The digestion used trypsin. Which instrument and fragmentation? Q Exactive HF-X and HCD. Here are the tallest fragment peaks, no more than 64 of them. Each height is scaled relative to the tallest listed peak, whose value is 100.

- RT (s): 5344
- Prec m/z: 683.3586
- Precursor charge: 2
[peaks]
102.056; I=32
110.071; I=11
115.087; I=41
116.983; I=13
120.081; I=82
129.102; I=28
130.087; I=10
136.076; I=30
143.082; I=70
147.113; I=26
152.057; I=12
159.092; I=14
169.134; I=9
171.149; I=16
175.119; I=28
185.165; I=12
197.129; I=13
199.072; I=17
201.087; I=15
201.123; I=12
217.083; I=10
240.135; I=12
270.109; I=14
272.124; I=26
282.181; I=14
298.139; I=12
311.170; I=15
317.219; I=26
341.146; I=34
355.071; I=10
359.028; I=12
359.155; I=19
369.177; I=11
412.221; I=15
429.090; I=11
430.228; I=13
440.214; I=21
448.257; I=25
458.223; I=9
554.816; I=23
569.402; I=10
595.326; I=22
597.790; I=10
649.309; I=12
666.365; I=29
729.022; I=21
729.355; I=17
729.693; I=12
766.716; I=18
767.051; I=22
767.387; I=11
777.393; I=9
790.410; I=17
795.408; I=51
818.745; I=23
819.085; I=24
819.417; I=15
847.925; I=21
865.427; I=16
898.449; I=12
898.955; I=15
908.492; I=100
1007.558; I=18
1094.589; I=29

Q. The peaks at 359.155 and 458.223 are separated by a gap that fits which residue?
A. Gap 99.068: valine (V), residue mass 99.068.

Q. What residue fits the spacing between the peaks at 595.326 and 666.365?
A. The peaks are 71.039 apart, matching alanine (A) with residue mass 71.037.

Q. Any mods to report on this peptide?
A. No, none.

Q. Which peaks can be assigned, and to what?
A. 102.056 imm E; 115.087 a2+; 120.081 imm F; 129.102 y1-H2O+; 130.087 y1-NH3+; 143.082 b2+; 147.113 y1+; 199.072 internal-ES-H2O; 201.087 internal-AE; 217.083 internal-ES; 272.124 b3+; 317.219 y3+; 341.146 b4-H2O+; 359.155 b4+; 430.228 a5+; 440.214 b5-H2O+; 448.257 y4+; 458.223 b5+; 595.326 y5+; 666.365 y6+; 777.393 y7-H2O+; 795.408 y7+; 908.492 y8+; 1007.558 y9+; 1094.589 y10+

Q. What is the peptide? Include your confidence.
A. AAESVIEAFMGLK, probability 85%; or AAESVLEAFMGLK, probability 10%

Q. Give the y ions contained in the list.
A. y1, y3, y4, y5, y6, y7, y8, y9 and y10.

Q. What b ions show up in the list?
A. b2, b3, b4 and b5.